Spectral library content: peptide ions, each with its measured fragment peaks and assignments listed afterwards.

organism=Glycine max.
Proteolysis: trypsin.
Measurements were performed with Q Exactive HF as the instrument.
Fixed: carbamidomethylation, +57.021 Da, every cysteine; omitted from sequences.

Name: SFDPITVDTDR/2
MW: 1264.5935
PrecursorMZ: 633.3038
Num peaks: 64
101.071 7
110.072 39
116.071 4
119.082 16
120.081 17 imm F
129.102 8
130.086 4
136.076 17
147.113 6
159.113 4
169.134 4
173.128 8
175.119 30 y1
183.149 28
185.094 6
187.108 4
187.144 21
195.076 9
201.124 6
207.113 65 a2
211.144 12
213.087 7
215.139 10
219.112 4
230.113 100
235.107 18 b2
244.165 4
252.109 9
262.139 4
263.102 6
290.145 6 y2
292.129 7
322.187 18
329.181 55
344.181 5
350.135 9 b3
361.207 5
391.194 16 y3
412.218 10
425.178 4
445.254 5
458.739 8 y8^2+
506.221 9 y4
516.244 6
605.288 10 y5
649.317 6
652.331 9
706.335 38 y6
723.339 4
726.377 7
769.351 4
806.408 5
819.419 11 y7
822.415 4
823.429 67
836.449 7
868.411 9
916.471 36 y8
936.508 9
1014.495 5
1031.496 10 y9
1035.578 9
1050.524 4
1128.528 5
Reliability: confident

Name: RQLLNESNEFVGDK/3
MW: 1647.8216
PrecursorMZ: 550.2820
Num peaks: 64
120.081 33 imm F
129.102 41 y1-H2O
130.086 20 y1-NH3
136.076 22
147.113 45 y1
157.134 8
159.077 9
167.056 8
175.119 15
185.056 10
185.165 16
201.124 12
202.082 9 internal SN
213.160 8
216.098 10 internal NE-CO
219.150 7
221.085 9
223.155 15
225.043 19
226.083 17 internal NE-H2O
226.119 12
228.135 8 internal LN
239.095 50
244.093 29 internal NE
244.166 40
251.151 8
262.140 18 y2
268.142 8 b2-NH3
285.168 40 b2
295.104 14
299.062 16
313.116 12 internal NES-H2O
319.161 92 y3
331.127 11 internal NES
357.252 7
369.124 7
370.257 38 a3
391.161 15 internal NEF
398.252 100 b3
418.230 58 y4
456.295 14
483.341 37 a4
494.312 8 b4-NH3
511.336 92 b4
565.300 45 y5
569.376 13
597.386 10 a5
608.354 8 b5-NH3
625.379 70 b5
676.333 10 y6-H2O
694.340 19 y6
725.478 9
726.429 19 a6
754.418 41 b6
791.359 8 y7-NH3
808.383 26 y7
809.397 12
840.501 7
841.465 8
847.490 8
886.441 9
895.420 25 y8
955.502 8 b8
1024.467 8 y9
Reliability: confident

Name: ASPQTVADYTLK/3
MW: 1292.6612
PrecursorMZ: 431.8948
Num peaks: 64
91.055 5
101.072 6 imm Q
102.055 11
104.053 5
110.072 26
113.072 6
115.087 10
120.081 100
129.102 41 y1-H2O
130.086 23 y1-NH3
131.081 16 a2
133.043 5
136.076 47 imm Y
143.118 5
147.113 41 y1
159.077 20 b2
165.102 38
166.086 3
171.113 2
173.129 5
175.119 11
183.113 6
185.165 5
187.144 8
191.118 7
197.128 8
198.123 4
199.181 5
201.123 8
208.145 2
211.144 4
215.139 8
217.134 12
223.107 7
226.119 19
245.128 14
246.182 4
260.197 16 y2
265.118 2
291.081 2
292.167 2
308.106 4
309.156 15 internal PQT-H2O
310.177 21
312.178 6
327.165 12 internal PQT
361.243 9 y3
362.137 2 internal DYT-H2O
380.145 5 internal DYT
389.193 4
404.979 8
417.191 12
457.243 5
467.224 6 b5-H2O
485.232 2 b5
518.263 4
519.296 2
524.305 9 y4
530.274 8
554.296 14
601.310 4
639.333 7 y5
710.371 14 y6
748.390 5
Reliability: confident

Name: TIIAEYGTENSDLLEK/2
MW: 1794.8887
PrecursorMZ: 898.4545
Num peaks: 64
129.102 10 y1-H2O
130.086 5 y1-NH3
136.075 10 imm Y
147.112 15 y1
157.134 9 internal IA-CO
169.133 4
185.092 3
185.129 23 internal IA
187.128 4
187.144 97 a2
197.129 4 b2-H2O
201.087 15 internal AE
213.087 4
215.139 100 b2
239.114 4
240.098 14
240.134 8
257.124 4
258.145 12 y2-H2O
265.120 3
276.156 10 y2
314.171 20 internal IAE
323.207 4
326.172 4
328.223 36 b3
351.203 9
376.219 9
381.252 4 b4-H2O
389.240 12 y3
397.209 13
399.263 15 b4
415.222 3
441.200 10
450.272 13
502.327 14 y4
510.290 3 b5-H2O
528.304 3 b5
550.282 10
562.289 4
565.299 8
704.384 12 y6
705.360 4
717.307 4
723.370 12
818.430 14 y7
880.412 4
947.475 9 y8
949.469 10
960.467 43 b9-H2O
961.457 19
962.477 4
1029.587 4
1048.516 17 y9
1087.526 5 y10-H2O
1105.532 38 y10
1163.571 11
1268.606 31 y11
1269.591 15
1363.622 4
1379.624 4 y12-H2O
1397.652 14 y12
1468.688 16 y13
1581.715 8
1582.781 7
Reliability: confident